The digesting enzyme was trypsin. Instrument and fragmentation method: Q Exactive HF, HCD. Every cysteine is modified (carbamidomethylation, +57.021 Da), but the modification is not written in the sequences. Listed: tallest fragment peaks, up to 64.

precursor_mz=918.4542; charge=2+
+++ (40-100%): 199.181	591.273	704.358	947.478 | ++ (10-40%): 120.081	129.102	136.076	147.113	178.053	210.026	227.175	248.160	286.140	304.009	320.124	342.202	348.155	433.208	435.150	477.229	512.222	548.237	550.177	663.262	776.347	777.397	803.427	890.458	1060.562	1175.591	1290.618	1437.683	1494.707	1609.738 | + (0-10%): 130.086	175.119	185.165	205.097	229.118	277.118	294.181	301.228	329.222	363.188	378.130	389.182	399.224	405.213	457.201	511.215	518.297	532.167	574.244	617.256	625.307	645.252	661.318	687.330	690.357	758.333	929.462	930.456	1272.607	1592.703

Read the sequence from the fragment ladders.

The precursor, m/z 918.4542 with charge state 2+, has neutral mass 1834.894 Da.

y ladder as read from the C-terminus, with water plus a proton (19.018) as the base:
y1 147.113: +128.095 = K
y2 248.160: +101.047 = T
y3 363.188: +115.028 = D
y4 477.229: +114.041 = N
y5 591.273: +114.044 = N
y6 704.358: +113.085 = L/I
y7 803.427: +99.069 = V
y8 890.458: +87.031 = S
y9 947.478: +57.020 = G
y10 1060.562: +113.084 = L/I
y11 1175.591: +115.029 = D
y12 1290.618: +115.027 = D
y13 1437.683: +147.065 = F
y14 1494.707: +57.024 = G
y15 1609.738: +115.031 = D
Delta (MH+ - last y): 226.16 = tentatively L/I + L/I

Series: b; read from: N-terminus; start: a proton (1.007):
b2 227.175: +226.168 = tentatively L/I + L/I
b3 342.202: +115.027 = D
b4 399.224: +57.022 = G
b6 661.318: +262.094 = a gap that could be D + F, or M + M
b7 776.347: +115.029 = D

Combined: [226.168]DGFDDLGSVLNNDTK. These steps give only the mass of each gap. Any L could be I.

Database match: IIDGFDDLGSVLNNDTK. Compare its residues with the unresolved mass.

- II: calculated 226.168, observed 226.168
Its calculated mass is 1834.895 Da, and the precursor gives 1834.894.

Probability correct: 0.99
Peak assignments:
147.113	y(1)
248.160	y(2)
363.188	y(3)
477.229	y(4)
591.273	y(5)
704.358	y(6)
803.427	y(7)
890.458	y(8)
947.478	y(9)
1060.562	y(10)
1175.591	y(11)
1290.618	y(12)
1437.683	y(13)
1494.707	y(14)
1609.738	y(15)
227.175	b(2)
342.202	b(3)
399.224	b(4)
661.318	b(6)
776.347	b(7)
129.102	y(1)-H2O
130.086	y(1)-NH3
574.244	y(5)-NH3
687.330	y(6)-NH3
929.462	y(9)-H2O
930.456	y(9)-NH3
1272.607	y(12)-H2O
1592.703	y(15)-NH3
758.333	b(7)-H2O
199.181	a(2)
205.097	GF internal
229.118	ID internal
286.140	IDG internal
320.124	DGF internal
378.130	FDD internal
433.208	IDGF internal
435.150	DGFD internal
457.201	LNND internal
120.081	immonium F